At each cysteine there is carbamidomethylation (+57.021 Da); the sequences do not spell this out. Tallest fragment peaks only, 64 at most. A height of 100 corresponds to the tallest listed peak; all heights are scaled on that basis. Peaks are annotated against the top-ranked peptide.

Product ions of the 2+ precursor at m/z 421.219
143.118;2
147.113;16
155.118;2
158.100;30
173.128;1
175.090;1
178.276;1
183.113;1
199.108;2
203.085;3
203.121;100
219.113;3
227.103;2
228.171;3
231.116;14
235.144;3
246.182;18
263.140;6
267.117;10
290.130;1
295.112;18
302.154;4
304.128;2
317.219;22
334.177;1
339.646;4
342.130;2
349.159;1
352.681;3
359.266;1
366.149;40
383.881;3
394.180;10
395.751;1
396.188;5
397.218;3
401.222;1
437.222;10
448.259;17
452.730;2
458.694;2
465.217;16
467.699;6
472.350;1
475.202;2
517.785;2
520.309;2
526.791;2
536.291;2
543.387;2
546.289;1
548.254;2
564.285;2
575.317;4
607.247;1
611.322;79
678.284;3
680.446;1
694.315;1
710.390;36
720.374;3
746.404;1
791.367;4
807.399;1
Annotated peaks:
y_1	147.113
y_2	246.182
y_3	317.219
y_4	448.259
y_5	611.322
y_6	710.390
b_2	231.116
b_3	394.180
y_2-H2O	228.171
a_2	203.121
internal MA-CO	175.090
internal MA	203.085
internal VY-CO	235.144
internal VY	263.140
internal YM-CO	267.117
internal YM	295.112
internal MAV	302.154
internal YMA	366.149
internal VYMA	465.217
Proposed sequence: MVYMAVK [very strong, 99%]
Modifications: none
Elemental formula: C38H64N8O9S2
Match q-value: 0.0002
Stretches of unproven order: none
Probably mixed in: IPEDQHALLVK, charge 3, m/z 421.58; its peaks: y_3 359.266, y_4 472.350, y_5 543.387, y_6 680.446, b_7 791.367

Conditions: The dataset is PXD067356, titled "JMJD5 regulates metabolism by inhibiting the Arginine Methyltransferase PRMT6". The study covers Homo sapiens and Mus musculus. The sample: genotype: JMJD5 catalytically dead mutant. Proteins were cut into peptides with trypsin. The spectra come from Orbitrap Fusion Lumos, and fragmentation was by HCD.